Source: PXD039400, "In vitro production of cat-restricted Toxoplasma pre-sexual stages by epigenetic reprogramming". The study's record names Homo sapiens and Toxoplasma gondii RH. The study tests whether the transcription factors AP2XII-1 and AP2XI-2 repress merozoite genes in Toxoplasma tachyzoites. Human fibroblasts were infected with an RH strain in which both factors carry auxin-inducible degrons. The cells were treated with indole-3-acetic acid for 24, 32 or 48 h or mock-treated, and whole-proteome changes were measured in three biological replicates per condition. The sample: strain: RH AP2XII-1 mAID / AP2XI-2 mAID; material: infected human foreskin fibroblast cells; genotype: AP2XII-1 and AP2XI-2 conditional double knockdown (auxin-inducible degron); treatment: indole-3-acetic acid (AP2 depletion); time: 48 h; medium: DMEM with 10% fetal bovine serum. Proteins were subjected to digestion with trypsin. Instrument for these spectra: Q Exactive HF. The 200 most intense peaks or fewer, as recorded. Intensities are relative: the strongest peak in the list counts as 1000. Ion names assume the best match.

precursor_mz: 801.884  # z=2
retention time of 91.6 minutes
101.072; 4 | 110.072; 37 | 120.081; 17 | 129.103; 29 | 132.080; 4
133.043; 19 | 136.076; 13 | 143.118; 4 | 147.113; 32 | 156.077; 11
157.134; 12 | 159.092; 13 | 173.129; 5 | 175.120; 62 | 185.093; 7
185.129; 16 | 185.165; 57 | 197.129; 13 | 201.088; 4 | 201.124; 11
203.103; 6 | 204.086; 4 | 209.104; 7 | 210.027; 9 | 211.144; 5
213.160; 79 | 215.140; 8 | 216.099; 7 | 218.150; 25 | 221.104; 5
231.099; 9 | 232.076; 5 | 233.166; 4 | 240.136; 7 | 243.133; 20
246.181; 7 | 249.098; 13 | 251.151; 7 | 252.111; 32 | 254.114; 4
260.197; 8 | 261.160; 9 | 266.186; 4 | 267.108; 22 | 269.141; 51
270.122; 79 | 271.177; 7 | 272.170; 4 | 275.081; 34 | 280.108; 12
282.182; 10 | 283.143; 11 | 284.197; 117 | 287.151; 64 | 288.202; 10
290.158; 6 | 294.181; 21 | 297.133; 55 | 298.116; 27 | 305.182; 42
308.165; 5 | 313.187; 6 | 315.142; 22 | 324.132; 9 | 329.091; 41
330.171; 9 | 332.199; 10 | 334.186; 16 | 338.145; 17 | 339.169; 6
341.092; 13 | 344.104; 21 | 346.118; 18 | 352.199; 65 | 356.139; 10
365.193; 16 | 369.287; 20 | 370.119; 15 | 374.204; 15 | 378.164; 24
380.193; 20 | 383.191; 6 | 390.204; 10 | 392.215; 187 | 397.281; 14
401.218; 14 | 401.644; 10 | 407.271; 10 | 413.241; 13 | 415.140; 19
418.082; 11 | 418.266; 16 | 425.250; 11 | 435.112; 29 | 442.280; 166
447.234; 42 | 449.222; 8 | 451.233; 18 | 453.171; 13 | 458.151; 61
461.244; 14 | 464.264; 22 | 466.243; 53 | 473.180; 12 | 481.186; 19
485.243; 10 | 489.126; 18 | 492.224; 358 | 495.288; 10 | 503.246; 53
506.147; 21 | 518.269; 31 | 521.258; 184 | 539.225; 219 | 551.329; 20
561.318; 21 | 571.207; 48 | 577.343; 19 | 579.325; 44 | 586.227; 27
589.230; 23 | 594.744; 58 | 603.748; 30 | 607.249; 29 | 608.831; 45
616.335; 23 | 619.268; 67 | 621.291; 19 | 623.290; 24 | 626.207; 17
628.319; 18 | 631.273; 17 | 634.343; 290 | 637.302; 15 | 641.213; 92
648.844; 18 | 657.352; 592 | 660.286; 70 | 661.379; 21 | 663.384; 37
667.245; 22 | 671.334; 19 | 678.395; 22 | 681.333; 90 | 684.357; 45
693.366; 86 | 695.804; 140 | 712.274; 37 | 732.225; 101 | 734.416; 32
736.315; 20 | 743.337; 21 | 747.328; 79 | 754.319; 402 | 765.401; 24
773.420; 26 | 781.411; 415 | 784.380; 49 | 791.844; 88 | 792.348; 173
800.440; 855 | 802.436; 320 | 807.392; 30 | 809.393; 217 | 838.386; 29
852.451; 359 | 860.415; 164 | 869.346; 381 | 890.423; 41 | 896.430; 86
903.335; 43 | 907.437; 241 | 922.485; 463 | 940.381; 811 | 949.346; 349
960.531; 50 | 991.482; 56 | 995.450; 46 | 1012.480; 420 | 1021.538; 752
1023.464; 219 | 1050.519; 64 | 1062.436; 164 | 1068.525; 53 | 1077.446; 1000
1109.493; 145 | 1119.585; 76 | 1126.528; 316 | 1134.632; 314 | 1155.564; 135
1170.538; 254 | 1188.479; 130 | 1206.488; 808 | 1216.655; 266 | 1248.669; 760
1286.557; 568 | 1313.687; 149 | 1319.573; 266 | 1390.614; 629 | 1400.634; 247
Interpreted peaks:
y1 +R: 175.12
y4 +GME: 492.22
y5 +D: 607.25
y6 +F: 754.32
y7 +D: 869.35
y8 +A: 940.38
y9 +H: 1077.45
y9 2+: 539.23
y10 +E: 1206.49
y10 2+: 603.75
y11 +I: 1319.57
y11 2+: 660.29
y12 +A: 1390.61
y12 2+: 695.80
b2 +VI: 213.16
b3 +A: 284.20
b4 +I: 397.28
b6 +EH: 663.38
b7 +A: 734.42
y6-H2O: 736.32
y10-H2O: 1188.48
y10-H2O 2+: 594.74
y13-H2O 2+: 743.34
b3-H2O: 266.19
a2: 185.17
a4: 369.29
internal HAD: 324.13
internal EHA: 338.15
internal IEH: 380.19
internal AIEH: 451.23
internal EHAD: 453.17
H immonium: 110.07
F immonium: 120.08
Peptide matches:
1. VIAIEHADFDGMER | 0.99
PTMs: none
Chemical formula: C69H107N19O23S
Theoretical neutral mass: 1601.7508 Da
Explained intensity: 31%
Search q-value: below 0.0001
Protein: CCT-beta (BN1205_103530, A0A125YLE5)